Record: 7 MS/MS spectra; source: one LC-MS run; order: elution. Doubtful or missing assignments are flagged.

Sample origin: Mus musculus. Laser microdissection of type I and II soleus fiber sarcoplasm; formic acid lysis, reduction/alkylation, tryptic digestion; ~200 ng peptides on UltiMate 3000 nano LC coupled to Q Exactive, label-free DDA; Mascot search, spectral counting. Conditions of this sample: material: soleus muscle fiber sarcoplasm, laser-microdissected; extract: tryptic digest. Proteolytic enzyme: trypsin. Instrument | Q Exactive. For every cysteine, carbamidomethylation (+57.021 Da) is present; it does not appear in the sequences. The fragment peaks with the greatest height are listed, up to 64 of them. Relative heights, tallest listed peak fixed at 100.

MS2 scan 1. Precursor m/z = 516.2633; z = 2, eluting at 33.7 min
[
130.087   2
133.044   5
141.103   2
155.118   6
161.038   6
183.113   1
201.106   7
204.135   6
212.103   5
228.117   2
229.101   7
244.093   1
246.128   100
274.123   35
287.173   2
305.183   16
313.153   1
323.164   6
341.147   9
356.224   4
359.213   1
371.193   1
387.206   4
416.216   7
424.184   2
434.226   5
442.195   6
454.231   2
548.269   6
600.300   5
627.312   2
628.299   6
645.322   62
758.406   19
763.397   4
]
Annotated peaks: no assignments
Top candidate: unassigned

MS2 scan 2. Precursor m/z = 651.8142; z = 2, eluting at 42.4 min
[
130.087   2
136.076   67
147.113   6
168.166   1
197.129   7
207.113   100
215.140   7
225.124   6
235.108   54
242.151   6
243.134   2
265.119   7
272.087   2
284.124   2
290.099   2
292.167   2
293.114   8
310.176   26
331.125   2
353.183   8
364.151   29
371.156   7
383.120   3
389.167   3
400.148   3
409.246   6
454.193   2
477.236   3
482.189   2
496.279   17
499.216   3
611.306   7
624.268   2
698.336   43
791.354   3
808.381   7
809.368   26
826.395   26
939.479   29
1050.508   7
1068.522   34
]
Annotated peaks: 147.11 (y1), 310.18 (y2), 409.25 (y3), 496.28 (y4), 611.31 (y5), 698.34 (y6), 826.40 (y7), 939.48 (y8), 1068.52 (y9), 235.11 (b2), 364.15 (b3), 477.24 (b4), 130.09 (y1-17), 292.17 (y2-18), 808.38 (y7-18), 809.37 (y7-17), 1050.51 (y9-18), 207.11 (a2), 215.14 (EL-28 internal), 225.12 (EL-18 internal), 242.15 (LQ internal), 243.13 (EL internal), 265.12 (YE-28 internal), 272.09 (SDS-18 internal), 290.10 (SDS internal), 293.11 (YE internal), 331.13 (QSD internal), 389.17 (SDSV internal), 136.08 (immonium Y)
Top candidate: AYELQSDSVYK
Assignment confidence: confident, 99%

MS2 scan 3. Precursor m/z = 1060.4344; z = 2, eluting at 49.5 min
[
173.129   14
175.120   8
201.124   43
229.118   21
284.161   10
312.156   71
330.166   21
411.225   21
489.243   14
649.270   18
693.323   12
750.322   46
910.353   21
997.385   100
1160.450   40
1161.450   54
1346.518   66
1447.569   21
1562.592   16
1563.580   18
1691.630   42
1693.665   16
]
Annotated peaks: 175.12 (y1), 489.24 (y4), 649.27 (y5), 750.32 (y6), 910.35 (y7), 997.39 (y8), 1160.45 (y9), 1346.52 (y11), 1447.57 (y12), 1562.59 (y13), 1691.63 (y14), 229.12 (b2), 330.17 (b3), 312.16 (b3-18), 411.23 (b4-18), 201.12 (a2), 1161.45 (y9 isotope)
Top candidate: DLTVEDTGEYSCTCGQER
Assignment confidence: confident, 99%

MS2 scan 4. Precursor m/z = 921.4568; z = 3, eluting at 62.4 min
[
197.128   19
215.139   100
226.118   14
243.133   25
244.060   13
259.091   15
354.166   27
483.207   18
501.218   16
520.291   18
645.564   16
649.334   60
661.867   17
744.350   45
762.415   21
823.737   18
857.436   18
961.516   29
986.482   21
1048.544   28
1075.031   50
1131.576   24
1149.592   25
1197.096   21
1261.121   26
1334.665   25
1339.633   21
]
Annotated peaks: 520.29 (y4), 649.33 (y5), 762.42 (y6), 961.52 (y8), 1048.54 (y9), 1149.59 (y10), 1334.67 (y13), 1075.03 (y20^2), 1131.58 (y21^2), 243.13 (b2), 501.22 (b4), 986.48 (b8), 354.17 (b3-18), 483.21 (b4-18), 1339.63 (b11-18), 215.14 (a2), 259.09 (EE internal)
Top candidate: ELEEISERLEEAGGATSAQIEMNKK
Assignment confidence: probable, 90%

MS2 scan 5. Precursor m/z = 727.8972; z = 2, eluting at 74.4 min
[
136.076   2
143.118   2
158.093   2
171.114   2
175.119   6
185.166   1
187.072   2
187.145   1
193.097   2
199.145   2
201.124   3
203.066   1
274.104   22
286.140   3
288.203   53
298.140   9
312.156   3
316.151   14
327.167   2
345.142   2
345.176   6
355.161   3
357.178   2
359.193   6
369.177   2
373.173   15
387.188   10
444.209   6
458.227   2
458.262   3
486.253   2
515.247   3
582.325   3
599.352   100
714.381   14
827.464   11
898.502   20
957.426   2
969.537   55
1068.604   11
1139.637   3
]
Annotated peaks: 175.12 (y1), 288.20 (y2), 599.35 (y5), 714.38 (y6), 827.46 (y7), 898.50 (y8), 969.54 (y9), 1068.60 (y10), 1139.64 (y11), 201.12 (b2), 316.15 (b3), 387.19 (b4), 486.25 (b5), 158.09 (y1-17), 582.33 (y5-17), 298.14 (b3-18), 369.18 (b4-18), 359.19 (a4), 458.26 (a5), 143.12 (AV-28 internal), 171.11 (AV internal), 187.07 (DA internal), 203.07 (SD internal), 274.10 (SDA internal), 286.14 (DAV internal), 312.16 (DPV internal), 357.18 (DAVA internal), 373.17 (SDAV internal)
Top candidate: ISDAVAALDPVDLR
Assignment confidence: confident, 99%

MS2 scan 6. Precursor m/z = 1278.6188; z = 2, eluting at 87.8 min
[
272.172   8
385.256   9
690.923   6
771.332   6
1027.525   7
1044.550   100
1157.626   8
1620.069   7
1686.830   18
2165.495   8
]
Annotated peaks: 272.17 (y2), 385.26 (y3), 1044.55 (y9), 1157.63 (y10), 1686.83 (y15), 771.33 (b9), 1027.53 (y9-17)
Top candidate: AGAGEVNGDVGDEDLLPGYLNDIPR
Assignment confidence: probable, 90%

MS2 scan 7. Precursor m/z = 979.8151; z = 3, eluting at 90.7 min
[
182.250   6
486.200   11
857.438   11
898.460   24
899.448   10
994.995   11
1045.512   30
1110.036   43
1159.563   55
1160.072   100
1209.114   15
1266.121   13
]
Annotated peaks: 898.46 (y6), 995.00 (y16^2), 1045.51 (y17^2), 1110.04 (y18^2), 1159.56 (y19^2), 1209.11 (y20^2), 1266.12 (y21^2), 1160.07 (y19^2 isotope)
Top candidate: ASFTNVVETEFTVTGLVEDQRYEFR
Assignment confidence: probable, 90%